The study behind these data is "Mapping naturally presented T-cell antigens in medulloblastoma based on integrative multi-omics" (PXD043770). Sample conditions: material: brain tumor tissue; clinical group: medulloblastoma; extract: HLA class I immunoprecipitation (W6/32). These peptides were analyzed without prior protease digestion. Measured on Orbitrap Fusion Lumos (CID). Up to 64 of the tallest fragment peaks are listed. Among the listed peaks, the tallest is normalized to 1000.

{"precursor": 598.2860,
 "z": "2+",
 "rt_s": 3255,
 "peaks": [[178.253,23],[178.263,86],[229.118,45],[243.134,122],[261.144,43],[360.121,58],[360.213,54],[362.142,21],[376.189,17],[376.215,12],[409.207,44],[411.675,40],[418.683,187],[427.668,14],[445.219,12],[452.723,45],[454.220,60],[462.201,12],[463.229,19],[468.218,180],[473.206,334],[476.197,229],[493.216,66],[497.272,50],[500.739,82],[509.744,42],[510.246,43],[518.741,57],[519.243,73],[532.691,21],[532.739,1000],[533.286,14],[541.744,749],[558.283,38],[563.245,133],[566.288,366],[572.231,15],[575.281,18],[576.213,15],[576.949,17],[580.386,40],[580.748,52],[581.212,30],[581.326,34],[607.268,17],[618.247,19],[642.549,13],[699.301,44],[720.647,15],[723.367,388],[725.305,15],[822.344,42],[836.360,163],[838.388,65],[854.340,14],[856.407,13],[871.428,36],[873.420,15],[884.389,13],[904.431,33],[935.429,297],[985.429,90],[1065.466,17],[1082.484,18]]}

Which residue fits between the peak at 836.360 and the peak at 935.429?
Peak-to-peak difference 99.069; matches valine (V), residue mass 99.068.

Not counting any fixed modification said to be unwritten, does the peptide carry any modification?
Yes, as follows: oxidation on M3.

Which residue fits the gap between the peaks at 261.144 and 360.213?
Gap of 99.069 observed, consistent with residue mass 99.068 for valine (V).

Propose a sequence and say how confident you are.
IPM(ox)DPEHVEL
Confidence: confident

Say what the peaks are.
532.739 b9²⁺; 541.744 y9²⁺; 723.367 y6; 566.288 precursor-CH4SO²⁺; 473.206 b4; 935.429 b8; 418.683 b7²⁺; 468.218 b8²⁺; 836.360 b7; 243.134 y2-H2O; 985.429 y8; 493.216 y8²⁺; 838.388 y7; 360.121 internal PM(ox)D; 360.213 y3; 497.272 y4; 229.118 internal VE; 699.301 b6; 409.207 b4-CH4SO; 510.246 y9-CH4SO²⁺ M+1; 261.144 y2; 509.744 y9-CH4SO²⁺; 871.428 b8-CH4SO; 463.229 internal PEHV; 1082.484 y9